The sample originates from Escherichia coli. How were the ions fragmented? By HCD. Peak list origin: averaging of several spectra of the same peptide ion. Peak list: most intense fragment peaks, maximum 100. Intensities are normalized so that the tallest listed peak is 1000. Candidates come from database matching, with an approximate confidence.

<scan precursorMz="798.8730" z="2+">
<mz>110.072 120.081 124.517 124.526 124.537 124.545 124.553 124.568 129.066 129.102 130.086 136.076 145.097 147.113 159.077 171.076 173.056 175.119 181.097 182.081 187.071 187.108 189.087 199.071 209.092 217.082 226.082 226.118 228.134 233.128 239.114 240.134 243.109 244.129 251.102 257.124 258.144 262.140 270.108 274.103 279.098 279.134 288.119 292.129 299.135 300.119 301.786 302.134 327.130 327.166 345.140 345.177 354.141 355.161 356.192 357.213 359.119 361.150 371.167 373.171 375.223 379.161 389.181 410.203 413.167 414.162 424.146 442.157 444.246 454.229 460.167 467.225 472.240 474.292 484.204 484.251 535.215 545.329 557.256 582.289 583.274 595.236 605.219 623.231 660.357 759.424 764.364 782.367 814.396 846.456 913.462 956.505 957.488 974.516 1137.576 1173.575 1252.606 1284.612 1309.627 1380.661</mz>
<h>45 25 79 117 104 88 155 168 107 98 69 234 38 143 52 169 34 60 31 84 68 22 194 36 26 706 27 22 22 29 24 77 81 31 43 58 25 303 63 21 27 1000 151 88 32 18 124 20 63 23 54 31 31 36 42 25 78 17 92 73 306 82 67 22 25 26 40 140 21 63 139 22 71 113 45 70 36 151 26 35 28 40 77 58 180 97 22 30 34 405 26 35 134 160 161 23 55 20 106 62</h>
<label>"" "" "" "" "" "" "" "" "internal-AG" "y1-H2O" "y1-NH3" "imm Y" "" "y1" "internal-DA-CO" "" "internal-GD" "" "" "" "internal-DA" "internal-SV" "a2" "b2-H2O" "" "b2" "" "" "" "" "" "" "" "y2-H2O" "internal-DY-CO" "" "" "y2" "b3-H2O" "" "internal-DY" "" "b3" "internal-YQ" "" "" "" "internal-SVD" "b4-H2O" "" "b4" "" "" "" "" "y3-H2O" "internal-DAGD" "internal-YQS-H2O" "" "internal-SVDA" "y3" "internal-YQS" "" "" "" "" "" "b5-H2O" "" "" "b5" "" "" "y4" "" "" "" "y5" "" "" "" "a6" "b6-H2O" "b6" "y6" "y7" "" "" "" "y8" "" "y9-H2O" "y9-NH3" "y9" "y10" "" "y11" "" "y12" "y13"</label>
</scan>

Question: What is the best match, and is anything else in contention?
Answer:
#1 TDAGDYQSVDAVIDK (prob. 99%)